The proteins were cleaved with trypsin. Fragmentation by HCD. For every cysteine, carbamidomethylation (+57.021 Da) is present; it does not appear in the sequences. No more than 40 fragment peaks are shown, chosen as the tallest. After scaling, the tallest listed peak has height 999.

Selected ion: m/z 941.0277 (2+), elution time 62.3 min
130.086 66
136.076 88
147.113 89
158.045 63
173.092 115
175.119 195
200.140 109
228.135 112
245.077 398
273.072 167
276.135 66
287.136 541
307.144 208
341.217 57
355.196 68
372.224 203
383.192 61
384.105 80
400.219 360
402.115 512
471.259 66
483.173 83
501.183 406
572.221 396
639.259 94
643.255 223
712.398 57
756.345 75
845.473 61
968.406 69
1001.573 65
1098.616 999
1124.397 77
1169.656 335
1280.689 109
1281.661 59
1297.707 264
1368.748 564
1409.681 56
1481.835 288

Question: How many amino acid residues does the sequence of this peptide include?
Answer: It contains 18 residues.

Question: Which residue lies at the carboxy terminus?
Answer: It is arginine (R).

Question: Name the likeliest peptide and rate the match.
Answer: TANIIAQAPGVEVLTLDR
Certainty: confident
Not ruled out: none in contention

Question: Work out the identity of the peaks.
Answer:
1098.616,y10
1368.748,y13
287.136,b3
400.219,b4
1169.656,y11
1481.835,y14
1297.707,y12
372.224,a4
175.119,y1
173.092,b2
228.135,internal NI
1280.689,y12-NH3
200.140,internal NI-CO
383.192,b4-NH3
845.473,y7
341.217,internal NII
712.398,b7

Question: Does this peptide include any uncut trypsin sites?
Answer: Zero missed sites.